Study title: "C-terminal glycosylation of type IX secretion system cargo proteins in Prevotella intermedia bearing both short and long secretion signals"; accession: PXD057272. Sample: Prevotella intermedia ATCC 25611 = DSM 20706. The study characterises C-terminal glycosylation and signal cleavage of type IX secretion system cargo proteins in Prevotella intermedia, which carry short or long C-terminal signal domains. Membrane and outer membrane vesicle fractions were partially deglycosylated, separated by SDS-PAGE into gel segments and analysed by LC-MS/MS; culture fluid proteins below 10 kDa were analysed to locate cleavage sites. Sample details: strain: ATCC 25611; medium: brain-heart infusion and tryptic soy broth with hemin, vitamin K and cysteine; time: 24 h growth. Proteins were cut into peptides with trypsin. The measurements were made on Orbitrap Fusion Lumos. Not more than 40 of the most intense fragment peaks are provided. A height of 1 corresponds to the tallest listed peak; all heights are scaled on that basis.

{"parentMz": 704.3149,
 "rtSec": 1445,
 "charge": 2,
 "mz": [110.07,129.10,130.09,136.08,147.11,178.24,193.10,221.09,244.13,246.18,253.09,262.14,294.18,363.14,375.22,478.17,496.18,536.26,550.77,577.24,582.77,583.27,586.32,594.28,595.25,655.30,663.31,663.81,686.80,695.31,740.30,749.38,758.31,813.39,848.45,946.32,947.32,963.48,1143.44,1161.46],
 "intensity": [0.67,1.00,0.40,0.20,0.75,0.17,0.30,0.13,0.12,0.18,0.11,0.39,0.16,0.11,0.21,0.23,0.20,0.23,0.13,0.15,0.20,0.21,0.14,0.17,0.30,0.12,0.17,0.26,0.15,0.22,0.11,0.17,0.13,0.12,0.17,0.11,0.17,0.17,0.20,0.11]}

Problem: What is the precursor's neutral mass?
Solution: First m/z − 1.00728, then × 2: 1406.615 Da.

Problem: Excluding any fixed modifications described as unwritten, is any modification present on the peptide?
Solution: Yes, specifically oxidation on M7.

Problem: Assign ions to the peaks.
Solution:
y(1) 147.11
y(2) 262.14
y(3) 375.22
y(6) 813.39
y(9)(2+) 582.77
b(4) 496.18
b(5) 595.25
b(6) 758.31
y(1)-18 129.10
y(1)-17 130.09
y(2)-18 244.13
y(5)-64 586.32
y(6)-64 749.38
y(7)-64 848.45
y(8)-64 963.48
y(9)-64(2+) 550.77
b(3)-18 363.14
b(4)-18 478.17
b(5)-18 577.24
b(6)-18 740.30
p-18(2+) 695.31
internal HD 253.09
Imm-H 110.07
Imm-Y 136.08
y(9)(2+) iso1 583.27

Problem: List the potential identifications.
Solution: ENHDVYM[Oxidation]QLDK
Certainty: 0.99
Alternative assignments: none

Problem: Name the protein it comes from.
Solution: Alkaline phosphatase family protein (CTI16_11080, A0AAJ3V8Y9), residues 260 to 270 (shared; other genes: 13).